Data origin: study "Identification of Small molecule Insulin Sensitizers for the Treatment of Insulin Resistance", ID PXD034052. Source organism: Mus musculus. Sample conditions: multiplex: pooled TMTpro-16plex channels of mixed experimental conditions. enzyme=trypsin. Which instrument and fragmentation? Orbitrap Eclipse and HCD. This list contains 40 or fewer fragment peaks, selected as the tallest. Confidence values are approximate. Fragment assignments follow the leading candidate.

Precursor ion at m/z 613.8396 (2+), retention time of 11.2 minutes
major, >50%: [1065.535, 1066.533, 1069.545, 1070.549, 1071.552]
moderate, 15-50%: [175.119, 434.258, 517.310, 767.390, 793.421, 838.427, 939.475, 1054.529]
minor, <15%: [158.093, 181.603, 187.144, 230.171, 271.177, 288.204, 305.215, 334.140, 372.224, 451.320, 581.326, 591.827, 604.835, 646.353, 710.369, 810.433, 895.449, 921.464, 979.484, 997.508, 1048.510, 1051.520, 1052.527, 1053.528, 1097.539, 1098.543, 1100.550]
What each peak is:
y(1) +R	175.119
y(2) +L	288.204
y(5) +GAT	517.310
y(6) +E	646.353
y(7) +F	793.421
b(1) +[TMTpro]-E	434.258
b(2) +F	581.326
b(3) +E	710.369
b(4) +G	767.390
b(5) +A	838.427
b(6) +T	939.475
y(1)-NH3	158.093
y(2)-NH3	271.177
y(3)-NH3	372.224
b(6)-H2O	921.464
a(5)	810.433
parent-H2O²⁺	604.835
int(FEG)	334.140
cleaved tag	305.215
Sequence: [TMTpro]-EFEGATLR
Confidence: 0.99
Elemental formula: C48[13C]7H88N12[15N]2O17
Source protein: Amyloid beta precursor protein binding family B member 2 (Apbb2, Q9DBR4)
Species: Mus musculus
Precursor neutral mass: 1225.665 Da
Stretches of unproven order: none